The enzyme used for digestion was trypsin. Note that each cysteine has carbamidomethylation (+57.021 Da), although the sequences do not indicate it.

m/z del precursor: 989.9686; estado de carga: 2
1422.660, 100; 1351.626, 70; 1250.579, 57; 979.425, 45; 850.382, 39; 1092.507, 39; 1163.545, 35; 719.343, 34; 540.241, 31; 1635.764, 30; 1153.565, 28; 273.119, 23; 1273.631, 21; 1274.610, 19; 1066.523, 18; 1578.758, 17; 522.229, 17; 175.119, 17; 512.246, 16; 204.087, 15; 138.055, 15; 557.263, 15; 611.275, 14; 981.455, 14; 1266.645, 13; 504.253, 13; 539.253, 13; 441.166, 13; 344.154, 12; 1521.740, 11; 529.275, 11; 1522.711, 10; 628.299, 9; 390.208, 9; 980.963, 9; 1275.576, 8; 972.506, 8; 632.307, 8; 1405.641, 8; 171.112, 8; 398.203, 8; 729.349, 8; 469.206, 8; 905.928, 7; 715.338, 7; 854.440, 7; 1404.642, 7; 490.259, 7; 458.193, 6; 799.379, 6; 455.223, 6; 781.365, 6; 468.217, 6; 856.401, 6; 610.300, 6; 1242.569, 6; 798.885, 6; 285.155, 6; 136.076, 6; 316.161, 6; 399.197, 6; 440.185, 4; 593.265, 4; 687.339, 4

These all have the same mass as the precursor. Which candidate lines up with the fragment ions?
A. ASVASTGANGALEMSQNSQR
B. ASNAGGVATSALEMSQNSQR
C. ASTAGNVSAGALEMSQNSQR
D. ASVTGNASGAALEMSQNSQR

It's B: ASNAGGVATSALEMSQNSQR. Matches (b and y ions) = 10 for A, 21 for B, 9 for C and 9 for D.

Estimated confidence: near certain
Peak identities: [(171.112, "int(VA)"), (175.119, "y1"), (273.119, "b3"), (285.155, "int(AGGV)"), (316.161, "a4"), (344.154, "b4"), (390.208, "y3"), (440.185, "b6-H2O"), (441.166, "b6-NH3"), (458.193, "b6"), (504.253, "y4"), (529.275, "a7"), (539.253, "b7-H2O"), (540.241, "b7-NH3"), (557.263, "b7"), (610.300, "b8-H2O"), (611.275, "b8-NH3"), (628.299, "b8"), (632.307, "y5"), (719.343, "y6"), (729.349, "b9"), (781.365, "y15-NH3++"), (850.382, "y7"), (979.425, "y8"), (980.963, "precursor-H2O++"), (981.455, "precursor-NH3++"), (1092.507, "y9"), (1163.545, "y10"), (1242.569, "b14-H2O"), (1250.579, "y11"), (1351.626, "y12"), (1404.642, "y13-H2O"), (1405.641, "y13-NH3"), (1422.660, "y13"), (1521.740, "y14"), (1578.758, "y15"), (1635.764, "y16")]